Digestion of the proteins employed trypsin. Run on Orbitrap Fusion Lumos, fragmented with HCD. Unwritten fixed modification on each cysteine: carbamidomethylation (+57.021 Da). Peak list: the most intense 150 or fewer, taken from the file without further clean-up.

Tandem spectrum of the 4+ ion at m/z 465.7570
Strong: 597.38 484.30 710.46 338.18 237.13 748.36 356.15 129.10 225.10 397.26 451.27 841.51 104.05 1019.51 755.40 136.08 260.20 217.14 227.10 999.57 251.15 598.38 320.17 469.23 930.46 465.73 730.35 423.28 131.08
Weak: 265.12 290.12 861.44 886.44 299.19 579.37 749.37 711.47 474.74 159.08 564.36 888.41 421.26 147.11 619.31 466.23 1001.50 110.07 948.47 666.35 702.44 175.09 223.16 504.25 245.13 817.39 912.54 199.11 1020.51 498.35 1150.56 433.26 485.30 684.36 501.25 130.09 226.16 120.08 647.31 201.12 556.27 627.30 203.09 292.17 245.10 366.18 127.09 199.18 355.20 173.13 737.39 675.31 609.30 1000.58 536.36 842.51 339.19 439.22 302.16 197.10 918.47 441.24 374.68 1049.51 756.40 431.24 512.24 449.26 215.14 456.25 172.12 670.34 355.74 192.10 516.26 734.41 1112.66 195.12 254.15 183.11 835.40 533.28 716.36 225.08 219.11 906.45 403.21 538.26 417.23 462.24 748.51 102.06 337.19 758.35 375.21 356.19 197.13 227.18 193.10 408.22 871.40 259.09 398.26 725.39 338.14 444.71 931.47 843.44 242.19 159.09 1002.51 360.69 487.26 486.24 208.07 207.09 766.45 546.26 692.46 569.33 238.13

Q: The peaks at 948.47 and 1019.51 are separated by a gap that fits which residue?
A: For a gap of 71.04, the match is alanine (A), with residue mass 71.04.

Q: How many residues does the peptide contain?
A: 16 residues.

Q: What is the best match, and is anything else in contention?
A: TYKPEEISAMILSHLK
Estimated confidence: 99%
Alternatives: none in contention

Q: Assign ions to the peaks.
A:
- 102.06: immonium E
- 104.05: immonium M
- 110.07: immonium H
- 129.10: y1-H2O
- 130.09: y1-NH3
- 131.08: internal-SA-CO
- 136.08: immonium Y
- 147.11: y1
- 159.08: internal-SA
- 173.13: internal-IS-CO
- 175.09: internal-AM-CO
- 183.11: internal-IS-H2O
- 197.10: internal-SH-CO
- 199.11: internal-PE-CO
- 199.18: internal-IL-CO
- 201.12: internal-IS
- 203.09: internal-AM
- 207.09: internal-SH-H2O
- 217.14: internal-MI-CO
- 223.16: internal-HL-CO
- 225.10: internal-SH
- 226.16: internal-KP
- 227.10: internal-PE
- 227.18: internal-IL
- 237.13: a2
- 238.13: a2 M+1
- 242.19: y2-H2O
- 245.13: internal-MI
- 251.15: internal-HL
- 259.09: internal-EE
- 260.20: y2
- 265.12: b2
- 290.12: internal-SAM
- 292.17: internal-YK
- 299.19: y5++
- 320.17: internal-LSH-H2O
- 337.19: internal-KPE-H2O
- 338.18: internal-LSH
- 339.19: internal-LSH M+1
- 355.20: internal-KPE
- 355.74: y6++
- 356.15: internal-PEE
- 374.68: b6++
- 375.21: b3-H2O
- 397.26: y3
- 398.26: y3 M+1
- 403.21: internal-ISAM
- 451.27: internal-ILSH
- 474.74: b8++
- 484.30: y4
- 501.25: b9-H2O++
- 556.27: internal-PEEIS
- 579.37: y5-H2O
- 597.38: y5
- 598.38: y5 M+1
- 619.31: b5
- 627.30: internal-PEEISA
- 710.46: y6
- 711.47: y6 M+1
- 725.39: y13-H2O++
- 730.35: b6-H2O
- 734.41: y13++
- 748.36: b6
- 749.37: b6 M+1
- 841.51: y7
- 842.51: y7 M+1
- 843.44: b7-H2O
- 861.44: b7
- 912.54: y8
- 930.46: b8-H2O
- 931.47: b8-H2O M+1
- 948.47: b8
- 999.57: y9
- 1000.58: y9 M+1
- 1001.50: b9-H2O
- 1002.51: b9-H2O M+1
- 1019.51: b9
- 1020.51: b9 M+1
- 1112.66: y10
- 1150.56: b10

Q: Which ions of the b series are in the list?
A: b2, b5, b6, b7, b8, b9 and b10.